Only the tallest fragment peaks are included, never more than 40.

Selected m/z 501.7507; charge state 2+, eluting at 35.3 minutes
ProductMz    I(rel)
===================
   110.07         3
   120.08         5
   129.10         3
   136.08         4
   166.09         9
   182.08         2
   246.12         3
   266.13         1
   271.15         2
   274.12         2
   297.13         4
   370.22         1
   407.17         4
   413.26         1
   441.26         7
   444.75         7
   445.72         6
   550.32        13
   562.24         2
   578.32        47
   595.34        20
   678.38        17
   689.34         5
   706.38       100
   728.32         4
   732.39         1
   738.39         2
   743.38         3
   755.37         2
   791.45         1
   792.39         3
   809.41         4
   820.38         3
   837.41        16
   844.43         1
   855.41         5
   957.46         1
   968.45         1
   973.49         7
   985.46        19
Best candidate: NRVAHQMF
Probability correct: 99%
Could also be: none close
PTMs: none
Monoisotopic mass: 1001.4865 Da
Backbone bonds with an ion: 6 of 7
Protein's organism: Homo sapiens
Order taken from the database: N1-R2
Ions assigned: imm H = 110.07, imm F = 120.08, y1 = 166.09, internal-HQ = 266.13, b2 = 271.15, y2 = 297.13, b3 = 370.22, y3-H2O = 407.17, a4 = 413.26, b4 = 441.26, a5 = 550.32, y4 = 562.24, b5 = 578.32, a6 = 678.38, b6-NH3 = 689.34, b6 = 706.38, b7-NH3 = 820.38, b7 = 837.41

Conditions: The origin of the sample is Homo sapiens. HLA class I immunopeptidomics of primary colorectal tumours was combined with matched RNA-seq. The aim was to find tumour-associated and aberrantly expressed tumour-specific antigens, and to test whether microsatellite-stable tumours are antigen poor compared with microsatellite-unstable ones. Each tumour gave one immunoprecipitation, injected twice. Conditions of this sample: material: primary tumor tissue (colon); clinical group: colorectal adenocarcinoma; extract: HLA class I peptides (W6/32 immunoprecipitation). Digestion: none; peptides measured without protease treatment. Instrument used: Orbitrap Ascend.